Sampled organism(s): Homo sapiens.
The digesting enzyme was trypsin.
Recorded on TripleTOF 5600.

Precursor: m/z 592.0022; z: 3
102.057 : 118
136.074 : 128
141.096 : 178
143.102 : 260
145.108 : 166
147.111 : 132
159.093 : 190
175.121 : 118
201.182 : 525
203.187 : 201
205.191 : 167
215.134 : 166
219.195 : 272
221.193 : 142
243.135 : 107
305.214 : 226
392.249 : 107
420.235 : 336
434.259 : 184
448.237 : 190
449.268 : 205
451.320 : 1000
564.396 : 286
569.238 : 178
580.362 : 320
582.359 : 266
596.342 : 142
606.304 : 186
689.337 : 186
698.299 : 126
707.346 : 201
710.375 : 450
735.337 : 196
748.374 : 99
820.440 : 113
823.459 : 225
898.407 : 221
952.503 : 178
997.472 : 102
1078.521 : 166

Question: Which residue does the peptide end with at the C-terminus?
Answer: Lysine, symbol K.

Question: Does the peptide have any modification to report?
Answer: Yes, the following: an iTRAQ 8-plex tag on the N-terminus and an iTRAQ 8-plex tag on K10.

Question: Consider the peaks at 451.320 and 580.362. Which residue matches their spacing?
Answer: The step is 129.042; glutamate (E) has residue mass 129.043 and matches it.

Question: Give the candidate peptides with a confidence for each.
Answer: [+304.2054]-SGFNLEELEK[+304.2054]
ID confidence: 99%

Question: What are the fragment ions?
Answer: y1 = 451.320, b4 = 710.375, y2 = 580.362, cleaved tag = 305.214, b5 = 823.459, b2 = 449.268, b6 = 952.503, b3 = 596.342, imm. E = 102.057, b1 = 392.249

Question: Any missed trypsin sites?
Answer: Count: 0.